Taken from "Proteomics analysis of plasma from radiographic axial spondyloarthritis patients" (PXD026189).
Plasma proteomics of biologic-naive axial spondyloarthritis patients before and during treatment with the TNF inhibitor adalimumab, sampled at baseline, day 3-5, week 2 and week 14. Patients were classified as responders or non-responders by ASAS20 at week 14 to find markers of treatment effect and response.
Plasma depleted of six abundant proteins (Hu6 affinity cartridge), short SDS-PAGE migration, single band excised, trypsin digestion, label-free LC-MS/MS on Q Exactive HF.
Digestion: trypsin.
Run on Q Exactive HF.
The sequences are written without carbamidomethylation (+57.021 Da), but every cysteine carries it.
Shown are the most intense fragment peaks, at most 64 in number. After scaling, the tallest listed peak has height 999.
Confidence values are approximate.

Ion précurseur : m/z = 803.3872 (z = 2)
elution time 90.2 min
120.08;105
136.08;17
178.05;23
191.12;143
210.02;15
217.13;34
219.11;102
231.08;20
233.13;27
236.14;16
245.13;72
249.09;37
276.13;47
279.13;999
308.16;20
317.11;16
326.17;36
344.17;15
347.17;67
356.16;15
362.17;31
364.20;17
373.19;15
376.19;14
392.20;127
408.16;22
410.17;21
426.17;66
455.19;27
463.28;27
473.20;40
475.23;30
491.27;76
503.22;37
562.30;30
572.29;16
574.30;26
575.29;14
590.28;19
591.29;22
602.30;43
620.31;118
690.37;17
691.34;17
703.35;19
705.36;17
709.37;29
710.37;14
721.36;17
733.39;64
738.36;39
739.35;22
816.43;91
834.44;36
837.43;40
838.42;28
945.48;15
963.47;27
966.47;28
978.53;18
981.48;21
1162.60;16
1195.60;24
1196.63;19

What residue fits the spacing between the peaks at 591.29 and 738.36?
The gap equals 147.07 and corresponds to phenylalanine (F), which has a residue mass of 147.07.

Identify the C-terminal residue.
Y, that is, tyrosine.

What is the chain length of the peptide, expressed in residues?
It has 13 residues.

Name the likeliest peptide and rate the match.
AFQPFFVELTM(ox)PY, confident

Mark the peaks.
y2 279.13
y3 426.17
b2 219.11
b3 347.17
b5 591.29
b6 738.36
b7 837.43
b8 966.47
y3-CH4SO 362.17
y3-H2O 408.16
y10-CH4SO 1195.60
b10-H2O 1162.60
a2 191.12
a6 710.37
internal-PF-CO 217.13
internal-TM(ox)-H2O 231.08
internal-PF 245.13
internal-TM(ox) 249.09
internal-FQ 276.13
internal-FQP 373.19
internal-FVE 376.19
internal-PFF 392.20
internal-PFFVE 620.31
internal-PFFVEL 733.39
F immonium 120.08
Y immonium 136.08

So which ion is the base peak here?
Ion: y2. m/z: 279.13. Corresponds to the last 2 residues (PY), charge 1+.

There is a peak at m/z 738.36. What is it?
The ion at m/z 738.36 is b6, corresponding to the first 6 residues (AFQPFF), charge 1+.